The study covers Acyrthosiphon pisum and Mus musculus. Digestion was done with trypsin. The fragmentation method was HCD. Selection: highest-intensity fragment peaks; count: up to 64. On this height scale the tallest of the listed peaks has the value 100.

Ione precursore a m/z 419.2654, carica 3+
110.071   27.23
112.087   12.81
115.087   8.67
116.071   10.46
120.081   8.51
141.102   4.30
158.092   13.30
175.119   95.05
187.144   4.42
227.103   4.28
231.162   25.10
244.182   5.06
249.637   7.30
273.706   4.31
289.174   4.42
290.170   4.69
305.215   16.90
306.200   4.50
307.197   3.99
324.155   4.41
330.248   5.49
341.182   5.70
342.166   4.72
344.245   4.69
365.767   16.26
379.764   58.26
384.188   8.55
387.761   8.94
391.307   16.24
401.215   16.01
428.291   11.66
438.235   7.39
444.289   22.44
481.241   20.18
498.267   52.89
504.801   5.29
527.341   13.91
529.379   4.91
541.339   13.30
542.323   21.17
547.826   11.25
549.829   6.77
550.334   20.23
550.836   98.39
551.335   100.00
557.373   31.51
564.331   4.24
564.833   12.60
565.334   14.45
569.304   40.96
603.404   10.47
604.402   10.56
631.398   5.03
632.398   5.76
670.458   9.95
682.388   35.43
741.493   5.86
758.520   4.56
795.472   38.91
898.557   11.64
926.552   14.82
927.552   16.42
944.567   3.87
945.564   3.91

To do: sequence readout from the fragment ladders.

Precursor neutral mass is 1254.774 Da (m/z 419.2654, charge state 3+).

The y-ion series, read from the C-terminus, with a start of 19.018 (water plus a proton):
y1 175.119: +156.101 = R
y3 401.215: +226.096 = perhaps E + P (order unknown)
y4 498.267: +97.052 = P
y5 569.304: +71.037 = A
y6 682.388: +113.084 = L/I
y7 795.472: +113.084 = L/I
Remaining mass between the last y ion and MH+: 460.31 = R with the terminal +304.21

Result: (+304.21)-RLLAP<226.096>R, incomplete where a mass is shown. L is written for L/I.

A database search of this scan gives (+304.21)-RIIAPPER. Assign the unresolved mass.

226.096 Da is PE, whose residues add up to 226.095.
Whole peptide: calculated 1254.773 Da, measured 1254.774.

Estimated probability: 99%
Explained peaks: 175.12 (y1 +R), 401.22 (y3 +PE), 498.27 (y4 +P), 249.64 (y4++), 569.30 (y5 +A), 682.39 (y6 +I), 795.47 (y7 +I), 231.16 (b1++ +(+304.21)-R), 344.25 (b3++ +II), 758.52 (b4 +A), 379.76 (b4++), 428.29 (b5++ +P), 541.34 (b7++ +PE), 158.09 (y1-NH3), 384.19 (y3-NH3), 481.24 (y4-NH3), 557.37 (b2-NH3), 670.46 (b3-NH3), 741.49 (b4-NH3), 227.10 (int(PE)), 324.16 (int(PPE)), 112.09 (R-NH3 immonium), 305.22 (cleaved tag)